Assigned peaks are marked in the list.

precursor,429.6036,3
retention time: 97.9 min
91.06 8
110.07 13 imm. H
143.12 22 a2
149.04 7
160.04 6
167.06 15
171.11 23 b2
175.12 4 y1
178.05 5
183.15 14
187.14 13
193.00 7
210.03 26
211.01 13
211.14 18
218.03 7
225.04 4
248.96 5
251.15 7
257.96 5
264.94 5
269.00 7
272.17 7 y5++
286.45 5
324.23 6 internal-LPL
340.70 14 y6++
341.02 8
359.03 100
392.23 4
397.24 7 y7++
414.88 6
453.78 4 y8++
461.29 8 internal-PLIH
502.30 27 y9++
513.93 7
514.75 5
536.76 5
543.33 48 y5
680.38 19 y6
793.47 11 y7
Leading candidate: VALPLIHPALSR, probability 99%
Modified residues: none; Chemical formula: C60H103N17O14; Precursor mass error: +1.5 ppm; Share of listed intensity explained: 41%; Cleavages seen: 7 of 11; Observed mass: 1285.789 Da; Order taken from the database: V1-A2, P8-S11

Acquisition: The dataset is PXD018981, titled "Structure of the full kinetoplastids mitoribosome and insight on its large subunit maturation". Species listed for the study: Leishmania tarentolae and Trypanosoma cruzi cruzi. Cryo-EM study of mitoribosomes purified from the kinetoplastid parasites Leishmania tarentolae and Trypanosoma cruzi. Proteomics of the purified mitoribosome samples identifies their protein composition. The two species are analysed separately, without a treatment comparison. The proteins had been digested by trypsin. Analysis was carried out on Q Exactive.